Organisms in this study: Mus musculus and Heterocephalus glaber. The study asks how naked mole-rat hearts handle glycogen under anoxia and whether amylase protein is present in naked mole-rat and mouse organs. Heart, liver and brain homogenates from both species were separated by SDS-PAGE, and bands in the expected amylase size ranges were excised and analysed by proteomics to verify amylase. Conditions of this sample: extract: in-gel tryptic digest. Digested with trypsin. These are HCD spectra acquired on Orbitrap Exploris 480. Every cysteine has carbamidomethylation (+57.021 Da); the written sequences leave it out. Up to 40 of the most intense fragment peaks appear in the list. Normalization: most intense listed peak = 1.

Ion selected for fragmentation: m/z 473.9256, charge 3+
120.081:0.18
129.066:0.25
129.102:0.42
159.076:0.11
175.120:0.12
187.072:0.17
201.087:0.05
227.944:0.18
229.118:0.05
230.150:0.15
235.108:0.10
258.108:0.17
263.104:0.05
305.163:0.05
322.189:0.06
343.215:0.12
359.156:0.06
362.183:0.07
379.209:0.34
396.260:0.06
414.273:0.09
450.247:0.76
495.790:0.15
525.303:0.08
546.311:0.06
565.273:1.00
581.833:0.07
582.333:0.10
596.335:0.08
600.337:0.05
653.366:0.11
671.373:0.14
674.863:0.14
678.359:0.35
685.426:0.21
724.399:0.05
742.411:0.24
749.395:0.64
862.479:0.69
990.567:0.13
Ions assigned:
175.120  y1 +R
322.189  y2 +F
379.209  y3 +G
450.247  y4 +A
565.273  y5 +D
678.359  y6 +I
749.395  y7 +A
862.479  y8 +L
990.567  y9 +K
495.790  y9 2+
546.311  y10 2+ +T
581.833  y11 2+ +A
674.863  y13 2+ +GE
129.066  b2 +AG
258.108  b3 +E
671.373  b7
742.411  b8 +A
305.163  y2-NH3
362.183  y3-NH3
653.366  b7-H2O
724.399  b8-H2O
159.076  int. GE-CO
187.072  int. GE
201.087  int. EA
229.118  int. ID
230.150  int. TK
359.156  int. GEAT
414.273  int. ATKL
120.081  F immonium
582.333  y11 2+ M+1
Possible peptides:
1. AGEATKLAIDAGFR [very strong, 99%]
Modifications: none
Elemental formula: C62H102N18O20
Error: +2.2 ppm
Precursor neutral mass: 1418.755 Da
Order not fixed by the main ion series: none